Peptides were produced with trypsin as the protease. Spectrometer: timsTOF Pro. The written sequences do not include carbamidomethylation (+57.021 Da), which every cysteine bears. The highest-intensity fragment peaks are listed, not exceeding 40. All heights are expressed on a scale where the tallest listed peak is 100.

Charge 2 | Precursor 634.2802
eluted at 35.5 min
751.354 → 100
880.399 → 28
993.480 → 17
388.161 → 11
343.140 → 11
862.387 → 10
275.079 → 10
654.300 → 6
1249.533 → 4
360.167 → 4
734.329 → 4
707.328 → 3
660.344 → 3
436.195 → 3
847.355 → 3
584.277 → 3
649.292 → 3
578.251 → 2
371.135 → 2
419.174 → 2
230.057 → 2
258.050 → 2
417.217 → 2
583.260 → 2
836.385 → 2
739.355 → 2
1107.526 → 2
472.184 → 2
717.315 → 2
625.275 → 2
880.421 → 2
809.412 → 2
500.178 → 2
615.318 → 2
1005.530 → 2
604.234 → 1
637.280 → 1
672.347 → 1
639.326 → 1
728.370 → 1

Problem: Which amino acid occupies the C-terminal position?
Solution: Arginine, symbol R.

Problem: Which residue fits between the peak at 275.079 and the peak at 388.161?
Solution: For a gap of 113.082, the match is leucine or isoleucine (L/I), with residue mass 113.084.

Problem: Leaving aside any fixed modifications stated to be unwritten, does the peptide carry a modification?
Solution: No, none to report.

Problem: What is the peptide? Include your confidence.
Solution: CNIEPAFTCR
Chance of being right: 99%

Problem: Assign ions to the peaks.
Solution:
436.195,y3
583.260,y4
654.300,y5
751.354,y6
880.399,y7
993.480,y8
1107.526,y9
275.079,b2
388.161,b3
419.174,y3-NH3
637.280,y5-NH3
734.329,y6-NH3
862.387,y7-H2O
258.050,b2-NH3
371.135,b3-NH3
500.178,b4-NH3
360.167,a3
625.275,precursor-H2O^2

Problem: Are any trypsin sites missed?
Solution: None were missed.

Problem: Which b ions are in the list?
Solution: b2 and b3.

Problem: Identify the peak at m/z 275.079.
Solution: m/z 275.079 = b2; the first 2 residues (CN), charge 1+.

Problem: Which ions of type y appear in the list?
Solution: y3, y4, y5, y6, y7, y8 and y9.